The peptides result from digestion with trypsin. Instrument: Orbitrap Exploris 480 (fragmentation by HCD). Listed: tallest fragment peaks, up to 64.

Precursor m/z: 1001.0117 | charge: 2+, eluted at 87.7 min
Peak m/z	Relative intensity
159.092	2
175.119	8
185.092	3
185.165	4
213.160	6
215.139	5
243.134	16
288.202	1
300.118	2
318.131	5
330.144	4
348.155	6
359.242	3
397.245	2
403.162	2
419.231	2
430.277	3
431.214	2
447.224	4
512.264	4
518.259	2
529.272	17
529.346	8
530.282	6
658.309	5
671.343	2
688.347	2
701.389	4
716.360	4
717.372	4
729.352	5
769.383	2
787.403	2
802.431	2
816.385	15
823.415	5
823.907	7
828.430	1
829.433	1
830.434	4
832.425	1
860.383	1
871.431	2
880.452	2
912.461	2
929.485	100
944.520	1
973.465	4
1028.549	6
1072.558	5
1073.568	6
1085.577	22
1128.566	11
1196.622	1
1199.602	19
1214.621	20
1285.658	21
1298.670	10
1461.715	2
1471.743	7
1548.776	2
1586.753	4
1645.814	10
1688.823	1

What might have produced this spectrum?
{"VLTTDWAEGVPMGDVAALR": "near certain, 99%"}

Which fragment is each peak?
* 159.09 = imm. W
* 175.12 = y1
* 185.17 = a2
* 213.16 = b2
* 215.14 = int. LT
* 288.20 = y2
* 300.12 = int. TTD-H2O
* 318.13 = int. TTD
* 359.24 = y3
* 397.25 = b4-H2O
* 403.16 = int. TDW
* 430.28 = y4
* 431.21 = int. LTTD
* 512.26 = b5-H2O
* 529.35 = y5
* 530.28 = b5
* 701.39 = y7
* 716.36 = b6
* 769.38 = b7-H2O
* 787.40 = b7
* 832.43 = y8
* 912.46 = y9-NH3
* 929.49 = y9
* 973.47 = b9
* 1028.55 = y10
* 1085.58 = y11
* 1196.62 = y12-H2O
* 1214.62 = y12
* 1285.66 = y13
* 1471.74 = y14
* 1586.75 = y15

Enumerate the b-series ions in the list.
b2, b5, b6, b7 and b9.

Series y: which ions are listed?
y1, y2, y3, y4, y5, y7, y8, y9, y10, y11, y12, y13, y14 and y15.

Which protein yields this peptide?
2-octaprenylphenol hydroxylase (Pden_4510, A1BAN0), residues 242 to 260.